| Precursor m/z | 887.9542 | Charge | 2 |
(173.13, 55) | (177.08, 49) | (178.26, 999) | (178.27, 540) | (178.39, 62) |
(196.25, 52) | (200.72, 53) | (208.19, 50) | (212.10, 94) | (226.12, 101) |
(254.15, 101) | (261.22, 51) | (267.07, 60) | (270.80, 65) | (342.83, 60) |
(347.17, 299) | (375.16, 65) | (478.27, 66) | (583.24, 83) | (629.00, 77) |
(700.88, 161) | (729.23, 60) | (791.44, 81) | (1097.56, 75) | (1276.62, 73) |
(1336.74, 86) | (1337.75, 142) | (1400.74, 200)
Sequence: GPGYPQAEALLAEAM(ox)LK (strong, 90%)
Chemical formula: C79H127N19O25S
Monoisotopic mass: 1773.8971 Da
Precursor mass error: -1.8 ppm
Intensity explained: 29%
Bond coverage: 5 of 16
Source protein: SH3 domain containing GRB2 like 2, endophilin A1 (SH3GL2, A0A2I3MK86)
Residues: 84-100
Interpreted peaks:
- y4+, 478.27
- y7+, 791.44
- y13+, 1400.74
- y13++, 700.88
- b3+, 212.10
- b4+, 375.16
- b11+, 1097.56
- y13-CH4SO+, 1336.74
- a4+, 347.17

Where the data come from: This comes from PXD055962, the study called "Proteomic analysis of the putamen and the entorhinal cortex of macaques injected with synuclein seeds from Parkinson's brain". Experimental condition: organism: Papio (baboon). The digestion used trypsin. The fragmentation method was HCD, and the measurements were made on Orbitrap Fusion Lumos.